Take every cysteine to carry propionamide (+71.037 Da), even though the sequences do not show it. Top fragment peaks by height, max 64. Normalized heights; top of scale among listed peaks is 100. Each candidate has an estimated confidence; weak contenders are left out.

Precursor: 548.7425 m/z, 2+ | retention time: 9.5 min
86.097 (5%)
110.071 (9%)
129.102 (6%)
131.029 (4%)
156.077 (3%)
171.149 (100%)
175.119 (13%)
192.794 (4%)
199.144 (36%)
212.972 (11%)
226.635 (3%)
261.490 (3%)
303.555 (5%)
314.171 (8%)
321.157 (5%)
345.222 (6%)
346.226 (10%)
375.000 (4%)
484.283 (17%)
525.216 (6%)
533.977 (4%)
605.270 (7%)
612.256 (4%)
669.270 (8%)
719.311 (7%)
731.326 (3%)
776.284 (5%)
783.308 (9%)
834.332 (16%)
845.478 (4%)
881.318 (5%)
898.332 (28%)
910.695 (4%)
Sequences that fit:
1. VVDNGSGM(+15.99)CK, probability 0.99
Mods: oxidation on M8
Molecular formula: C42H73N13O17S2
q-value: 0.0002
Measured neutral mass: 1095.470 Da
Order not fixed by the main ion series: G7-M8, C9-K10
Peak labels:
- y2, 321.157
- y4, 525.216
- y5, 612.256
- y6, 669.270
- y7, 783.308
- y8, 898.332
- b2, 199.144
- b3, 314.171
- y1-H2O, 129.102
- y6-CH4SO, 605.270
- y7-CH4SO, 719.311
- y8-NH3, 881.318
- a2, 171.149

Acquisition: organism=Bos taurus. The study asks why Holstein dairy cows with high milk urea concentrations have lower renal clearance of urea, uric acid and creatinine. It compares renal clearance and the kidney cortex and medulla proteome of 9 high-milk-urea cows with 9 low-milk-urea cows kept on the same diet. Experimental condition: strain: German Holstein; material: kidney cortex and medulla; medium: total mixed ration, 15% crude protein. Protease: trypsin. The experiment used Q Exactive HF as its mass spectrometer.